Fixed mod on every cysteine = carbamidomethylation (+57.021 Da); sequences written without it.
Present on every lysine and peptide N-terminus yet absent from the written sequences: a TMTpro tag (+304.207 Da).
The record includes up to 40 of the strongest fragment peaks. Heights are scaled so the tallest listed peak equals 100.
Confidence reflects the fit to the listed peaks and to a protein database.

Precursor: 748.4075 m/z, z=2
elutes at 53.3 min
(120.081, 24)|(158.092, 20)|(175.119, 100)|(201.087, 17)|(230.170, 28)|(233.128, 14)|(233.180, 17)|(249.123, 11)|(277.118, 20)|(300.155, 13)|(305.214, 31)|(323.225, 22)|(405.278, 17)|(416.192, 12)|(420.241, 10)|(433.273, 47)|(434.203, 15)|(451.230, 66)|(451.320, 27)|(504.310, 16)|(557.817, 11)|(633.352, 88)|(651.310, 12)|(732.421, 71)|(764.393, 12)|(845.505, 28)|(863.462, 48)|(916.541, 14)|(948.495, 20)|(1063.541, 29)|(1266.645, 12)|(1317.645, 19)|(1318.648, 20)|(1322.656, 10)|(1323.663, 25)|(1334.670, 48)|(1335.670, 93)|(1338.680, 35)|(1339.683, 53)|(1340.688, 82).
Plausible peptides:
* QAEVLAEFER	99%
Modified residues: only the fixed ones
Precursor mass error: +0.1 ppm
Share of listed intensity explained: 56%
Backbone bonds with an ion: 8 of 9
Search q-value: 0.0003
Measured neutral mass: 1494.800 Da
Residues whose order the peaks leave open: F8-E9
Marked peaks:
120.081 imm F
158.092 y1-NH3
175.119 y1
201.087 AE internal
249.123 EF-CO internal
277.118 EF internal
300.155 AEV internal
305.214 whole tag
405.278 a1
433.273 b1
434.203 y3-NH3
451.230 y3
504.310 b2
633.352 b3
651.310 y5
732.421 b4
764.393 y6
845.505 b5
863.462 y7
916.541 b6
1063.541 y9

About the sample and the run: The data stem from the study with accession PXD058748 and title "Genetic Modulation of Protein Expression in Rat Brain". The sample under study is from Rattus norvegicus. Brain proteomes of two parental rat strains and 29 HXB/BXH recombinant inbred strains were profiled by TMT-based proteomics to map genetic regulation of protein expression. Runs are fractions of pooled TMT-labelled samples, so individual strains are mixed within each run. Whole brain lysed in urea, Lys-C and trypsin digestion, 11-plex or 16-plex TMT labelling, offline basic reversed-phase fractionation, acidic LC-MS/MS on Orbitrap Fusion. Recorded for this sample: material: whole brain. Digestion: trypsin. Fragmentation: HCD; instrument: Orbitrap Fusion.